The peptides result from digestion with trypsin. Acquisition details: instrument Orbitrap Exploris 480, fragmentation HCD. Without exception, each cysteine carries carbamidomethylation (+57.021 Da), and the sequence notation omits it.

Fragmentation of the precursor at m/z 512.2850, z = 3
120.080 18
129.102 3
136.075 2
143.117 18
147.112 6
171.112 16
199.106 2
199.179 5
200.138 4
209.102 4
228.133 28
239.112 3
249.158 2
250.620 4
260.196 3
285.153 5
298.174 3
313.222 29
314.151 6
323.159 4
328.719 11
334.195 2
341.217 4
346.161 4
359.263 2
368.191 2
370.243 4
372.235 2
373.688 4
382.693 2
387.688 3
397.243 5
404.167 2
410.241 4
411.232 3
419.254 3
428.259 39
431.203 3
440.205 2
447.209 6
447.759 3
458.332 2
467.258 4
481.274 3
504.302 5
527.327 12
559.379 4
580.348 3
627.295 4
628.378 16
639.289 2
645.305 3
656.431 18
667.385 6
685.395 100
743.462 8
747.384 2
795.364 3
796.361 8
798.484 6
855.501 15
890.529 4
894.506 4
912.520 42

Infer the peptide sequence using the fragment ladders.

Precursor: m/z 512.2850; charge: 3+; neutral mass: 1533.833 Da.

The y-ion series, read from the C-terminus, with a start of 19.018 (water plus a proton):
y1 147.112: +128.094 = K
y2 260.196: +113.084 = L/I
y3 359.263: +99.067 = V
y4 458.332: +99.069 = V
y5 559.379: +101.047 = T
y6 656.431: +97.052 = P
y7 743.462: +87.031 = S
y8 890.529: +147.067 = F
Subtracting the last y ion from MH+: 644.31 = a gap that this step does not resolve

b ions, from the N-terminus, starting at a proton (1.007):
b2 209.102: +208.095 = a gap consistent with A + H
b3 346.161: +137.059 = H
b4 447.209: +101.048 = T
b6 645.305: +198.096 = a gap consistent with P + T

Putting the steps together: <208.095>HT<198.096>FSPTVVLK. This is not a full sequence. Read L as L or I.

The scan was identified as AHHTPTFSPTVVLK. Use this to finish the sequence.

208.095 Da is AH, whose residues add up to 208.096.
198.096 Da is PT, whose residues add up to 198.100.
Total: 1533.830 Da calculated, 1533.833 Da from the precursor.

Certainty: high
Assigned peaks:
imm(F): 120.080
y(1)-H2O: 129.102
y(1): 147.112
b(2): 209.102
y(2): 260.196
int. PTV: 298.174
b(6)-H2O^2: 314.151
b(6)^2: 323.159
y(6)^2: 328.719
b(3): 346.161
y(3): 359.263
y(7)^2: 372.235
b(7)-H2O^2: 387.688
int. PTVV: 397.243
b(8)-H2O^2: 431.203
b(8)^2: 440.205
b(4): 447.209
y(4): 458.332
y(5): 559.379
b(6)-H2O: 627.295
b(6): 645.305
y(6): 656.431
y(7): 743.462
y(8): 890.529